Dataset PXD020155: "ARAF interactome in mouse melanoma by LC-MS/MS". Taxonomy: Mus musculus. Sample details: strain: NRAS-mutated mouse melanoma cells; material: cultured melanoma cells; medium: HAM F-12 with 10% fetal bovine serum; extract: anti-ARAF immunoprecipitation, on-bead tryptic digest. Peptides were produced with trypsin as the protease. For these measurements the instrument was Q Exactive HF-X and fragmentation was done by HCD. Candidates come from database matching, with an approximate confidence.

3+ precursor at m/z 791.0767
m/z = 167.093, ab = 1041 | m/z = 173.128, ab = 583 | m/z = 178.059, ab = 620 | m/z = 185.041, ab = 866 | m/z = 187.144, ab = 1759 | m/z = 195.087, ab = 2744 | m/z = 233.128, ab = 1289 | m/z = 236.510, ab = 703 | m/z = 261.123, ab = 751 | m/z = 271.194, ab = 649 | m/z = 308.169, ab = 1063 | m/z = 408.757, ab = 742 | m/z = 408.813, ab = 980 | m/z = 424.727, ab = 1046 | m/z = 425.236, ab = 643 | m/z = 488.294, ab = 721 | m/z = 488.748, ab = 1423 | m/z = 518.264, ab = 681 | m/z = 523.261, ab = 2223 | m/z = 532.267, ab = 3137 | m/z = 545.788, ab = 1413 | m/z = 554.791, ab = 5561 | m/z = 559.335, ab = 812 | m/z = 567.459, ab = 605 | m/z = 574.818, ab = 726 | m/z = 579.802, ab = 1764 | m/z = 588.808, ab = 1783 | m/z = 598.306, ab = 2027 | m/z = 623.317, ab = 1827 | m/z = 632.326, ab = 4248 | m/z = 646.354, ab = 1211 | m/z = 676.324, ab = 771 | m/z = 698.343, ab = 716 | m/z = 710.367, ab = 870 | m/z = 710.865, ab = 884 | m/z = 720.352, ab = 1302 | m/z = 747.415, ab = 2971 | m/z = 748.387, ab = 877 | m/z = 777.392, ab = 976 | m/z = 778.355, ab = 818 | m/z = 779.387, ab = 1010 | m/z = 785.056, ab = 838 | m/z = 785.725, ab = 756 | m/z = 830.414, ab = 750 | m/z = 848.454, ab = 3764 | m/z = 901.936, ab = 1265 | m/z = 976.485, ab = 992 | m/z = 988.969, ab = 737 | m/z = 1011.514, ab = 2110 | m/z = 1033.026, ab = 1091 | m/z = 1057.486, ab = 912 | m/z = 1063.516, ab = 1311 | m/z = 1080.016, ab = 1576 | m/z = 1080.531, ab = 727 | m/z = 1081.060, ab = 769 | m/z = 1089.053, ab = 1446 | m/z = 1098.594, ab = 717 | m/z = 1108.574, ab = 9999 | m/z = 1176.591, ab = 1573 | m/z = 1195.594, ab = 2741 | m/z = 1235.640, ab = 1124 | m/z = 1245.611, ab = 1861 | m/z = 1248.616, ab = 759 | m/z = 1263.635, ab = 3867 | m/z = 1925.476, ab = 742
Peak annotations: y(4) = 488.294, y(5) +A = 559.335, y(6) +S = 646.354, y(7) +T = 747.415, y(9) +YT = 1011.514, y(10) +P = 1108.574, y(10)^2 = 554.791, y(11) +S = 1195.594, y(11)^2 = 598.306, y(20)^2 = 1089.053, b(2) +GH = 195.087, b(3) +L = 308.169, b(7) = 777.392, b(8) +A = 848.454, b(8)^2 = 424.727, b(9) +Q = 976.485, b(9)^2 = 488.748, b(10) +S = 1063.516, b(10)^2 = 532.267, b(11) +L = 1176.591, b(11)^2 = 588.808, b(12) +S = 1263.635, b(12)^2 = 632.326, y(10)-H2O^2 = 545.788, b(8)-H2O = 830.414, b(10)-H2O^2 = 523.261, b(11)-H2O^2 = 579.802, b(12)-H2O = 1245.611, b(12)-H2O^2 = 623.317, a(2) = 167.093, a(12) = 1235.640, prec-H2O^3 = 785.056, int. PY-CO = 233.128, int. PY = 261.123
Candidates, best first:
* GHLSRPEAQSLSPYTTSANRAK, probability 99%
Mods: none
Source protein: Metastasis-associated protein MTA2 (Mta2, Q9R190)
Observed mass: 2370.208 Da